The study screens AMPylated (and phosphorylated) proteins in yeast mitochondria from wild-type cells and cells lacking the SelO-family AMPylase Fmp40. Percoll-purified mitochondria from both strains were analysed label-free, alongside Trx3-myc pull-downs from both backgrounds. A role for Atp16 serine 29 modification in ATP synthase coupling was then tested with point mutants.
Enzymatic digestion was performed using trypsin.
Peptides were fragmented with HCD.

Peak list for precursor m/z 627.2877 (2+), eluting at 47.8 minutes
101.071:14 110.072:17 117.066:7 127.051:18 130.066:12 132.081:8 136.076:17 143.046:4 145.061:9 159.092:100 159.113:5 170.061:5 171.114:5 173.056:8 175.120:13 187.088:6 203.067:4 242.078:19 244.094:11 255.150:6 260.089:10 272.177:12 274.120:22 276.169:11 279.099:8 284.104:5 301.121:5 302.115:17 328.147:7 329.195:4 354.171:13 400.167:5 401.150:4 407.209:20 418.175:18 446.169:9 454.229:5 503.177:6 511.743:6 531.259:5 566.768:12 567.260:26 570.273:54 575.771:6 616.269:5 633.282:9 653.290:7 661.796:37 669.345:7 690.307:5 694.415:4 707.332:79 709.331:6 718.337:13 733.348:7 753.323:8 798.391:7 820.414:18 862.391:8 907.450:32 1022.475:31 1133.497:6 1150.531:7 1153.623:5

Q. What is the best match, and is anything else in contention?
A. YDIEAWM[Oxidation]PGR (secure, 99%)

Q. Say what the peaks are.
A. imm(Y) (136.076), imm(W) (159.092), y1 (175.120), b2 (279.099), y3 (329.195), y6 (733.348), y7-CH4SO (798.391), y7 (862.391)

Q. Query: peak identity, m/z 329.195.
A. The peak at m/z 329.195 comes from y3, that is, the last 3 residues (PGR), charge 1+.

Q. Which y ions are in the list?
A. y1, y3, y6 and y7.